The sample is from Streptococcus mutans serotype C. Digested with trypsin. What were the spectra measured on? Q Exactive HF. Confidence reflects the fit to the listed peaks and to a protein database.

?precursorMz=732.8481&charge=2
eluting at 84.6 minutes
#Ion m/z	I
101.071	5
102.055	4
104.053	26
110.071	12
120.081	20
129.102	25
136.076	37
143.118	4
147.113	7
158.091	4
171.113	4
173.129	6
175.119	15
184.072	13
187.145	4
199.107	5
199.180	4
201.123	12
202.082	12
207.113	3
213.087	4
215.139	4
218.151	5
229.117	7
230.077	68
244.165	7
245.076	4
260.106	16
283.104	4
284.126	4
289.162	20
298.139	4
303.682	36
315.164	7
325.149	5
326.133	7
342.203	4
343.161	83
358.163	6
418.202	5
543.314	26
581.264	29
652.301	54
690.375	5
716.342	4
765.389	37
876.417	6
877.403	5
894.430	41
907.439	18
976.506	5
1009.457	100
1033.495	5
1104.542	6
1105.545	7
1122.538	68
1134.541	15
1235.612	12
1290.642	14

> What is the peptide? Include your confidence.
NDLLDEIAYENR
Probability: 90%

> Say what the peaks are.
175.12 (y1) | 289.16 (y2) | 418.20 (y3) | 581.26 (y4) | 652.30 (y5) | 765.39 (y6) | 894.43 (y7) | 1009.46 (y8) | 1122.54 (y9) | 1235.61 (y10) | 230.08 (b2) | 343.16 (b3) | 158.09 (y1-NH3) | 876.42 (y7-H2O) | 877.40 (y7-NH3) | 1104.54 (y9-H2O) | 325.15 (b3-H2O) | 326.13 (b3-NH3) | 202.08 (a2) | 315.16 (a3) | 201.12 (DL-CO internal) | 229.12 (DL internal) | 245.08 (DE internal) | 342.20 (DLL internal) | 358.16 (LDE internal) | 102.06 (Imm-E) | 136.08 (Imm-Y) | 1105.55 (y9-H2O iso1)